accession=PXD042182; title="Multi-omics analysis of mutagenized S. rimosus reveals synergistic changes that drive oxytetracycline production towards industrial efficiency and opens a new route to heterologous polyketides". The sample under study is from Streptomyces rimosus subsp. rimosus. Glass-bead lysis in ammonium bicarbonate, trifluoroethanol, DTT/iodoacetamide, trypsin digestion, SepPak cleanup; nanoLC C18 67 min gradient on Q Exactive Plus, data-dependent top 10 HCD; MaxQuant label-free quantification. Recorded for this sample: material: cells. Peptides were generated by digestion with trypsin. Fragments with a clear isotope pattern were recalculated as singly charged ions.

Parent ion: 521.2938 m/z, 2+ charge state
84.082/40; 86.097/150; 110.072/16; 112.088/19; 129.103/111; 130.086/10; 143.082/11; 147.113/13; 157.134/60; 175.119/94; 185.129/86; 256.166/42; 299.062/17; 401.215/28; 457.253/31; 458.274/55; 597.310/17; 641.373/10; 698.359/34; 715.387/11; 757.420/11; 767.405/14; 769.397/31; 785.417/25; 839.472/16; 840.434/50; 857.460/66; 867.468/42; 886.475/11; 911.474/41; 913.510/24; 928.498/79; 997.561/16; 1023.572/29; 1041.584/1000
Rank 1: IAAATGRPER
Certainty: confident
Modifications: none
Monoisotopic mass: 1040.5727 Da
Precursor mass error: +0.3 ppm
Order not shown by the fragments: T5-R7, P8-E9
Peak identities:
86.097 → imm(L/I)
112.088 → imm(R-NH3)
157.134 → a2
175.119 → y1
185.129 → b2
256.166 → b3
401.215 → y3
597.310 → y5-NH3
641.373 → b7
698.359 → y6-NH3
715.387 → y6
769.397 → y7-NH3
839.472 → a9
840.434 → y8-NH3
857.460 → y8
867.468 → b9
911.474 → y9-NH3
928.498 → y9
1041.584 → p